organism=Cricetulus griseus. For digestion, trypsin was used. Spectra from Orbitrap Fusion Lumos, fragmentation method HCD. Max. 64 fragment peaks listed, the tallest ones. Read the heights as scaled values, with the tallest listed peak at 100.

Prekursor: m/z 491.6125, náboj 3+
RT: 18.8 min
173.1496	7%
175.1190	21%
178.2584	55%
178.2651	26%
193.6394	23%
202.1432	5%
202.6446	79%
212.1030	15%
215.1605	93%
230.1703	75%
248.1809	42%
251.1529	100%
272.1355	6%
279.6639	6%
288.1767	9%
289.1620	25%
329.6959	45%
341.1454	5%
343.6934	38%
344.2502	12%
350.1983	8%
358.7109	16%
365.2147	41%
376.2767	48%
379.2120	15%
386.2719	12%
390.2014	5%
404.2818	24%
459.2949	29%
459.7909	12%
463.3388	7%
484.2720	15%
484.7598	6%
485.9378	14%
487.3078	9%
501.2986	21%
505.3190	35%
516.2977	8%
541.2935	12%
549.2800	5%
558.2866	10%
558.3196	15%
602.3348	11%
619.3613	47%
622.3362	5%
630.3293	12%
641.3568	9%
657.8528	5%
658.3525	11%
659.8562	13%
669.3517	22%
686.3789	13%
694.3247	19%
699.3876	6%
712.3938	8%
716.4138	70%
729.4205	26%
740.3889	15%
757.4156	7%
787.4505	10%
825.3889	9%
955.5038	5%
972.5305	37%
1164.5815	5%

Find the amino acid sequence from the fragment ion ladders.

With a charge of 3+, the precursor at m/z 491.6125 amounts to 1471.816 Da as a neutral molecule.

Take water plus a proton (19.018) as the start and read the y series from the C-terminus:
y1 376.2767: +357.2589 = K(+229.16)
y2 505.3190: +129.0423 = E
y3 619.3613: +114.0423 = N
y4 716.4138: +97.0525 = P
y5 787.4505: +71.0367 = A
y7 972.5305: +185.0800 = tentatively A + N, or G + Q, order unknown
Whole peptide (MH+) minus the last y ion: 500.29 = tentatively D + R, after taking off the terminal +229.16, order unknown

b ladder (N-terminus first), start = proton (1.007):
b1 386.2719: +385.2646 = R with the terminal +229.16
b2 501.2986: +115.0267 = a mass that would fit D
b3 558.3196: +57.0210 = G
b4 686.3789: +128.0593 = Q
b5 757.4156: +71.0367 = A

Together the steps give [+229.1629]-R<115.0267>GQAPNEK[+229.1629], with each open stretch written as its mass.

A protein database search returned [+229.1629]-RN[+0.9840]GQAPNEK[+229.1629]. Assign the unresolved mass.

- N[+0.9840]: calculated 115.027, observed 115.0267
Total: 1471.815 Da calculated, 1471.816 Da from the precursor.

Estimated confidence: firm, 99%
Labelled peaks:
y(1) 376.28
y(2) 505.32
y(3) 619.36
y(4) 716.41
y(4)^2 358.71
y(5) 787.45
y(7) 972.53
b(1) 386.27
b(1)^2 193.64
b(2) 501.30
b(2)^2 251.15
b(3) 558.32
b(3)^2 279.66
b(4) 686.38
b(4)^2 343.69
b(5) 757.42
b(5)^2 379.21
b(7)^2 484.76
b(8)^2 549.28
y(2)-H2O 487.31
y(3)-NH3 602.33
y(4)-NH3 699.39
y(4)-NH3^2 350.20
y(7)-NH3 955.50
b(2)-NH3 484.27
b(3)-NH3 541.29
b(4)-NH3 669.35
b(5)-NH3 740.39
a(5) 729.42
precursor-NH3^3 485.94
internal PN 212.10
internal PNE 341.15
tag ion 230.17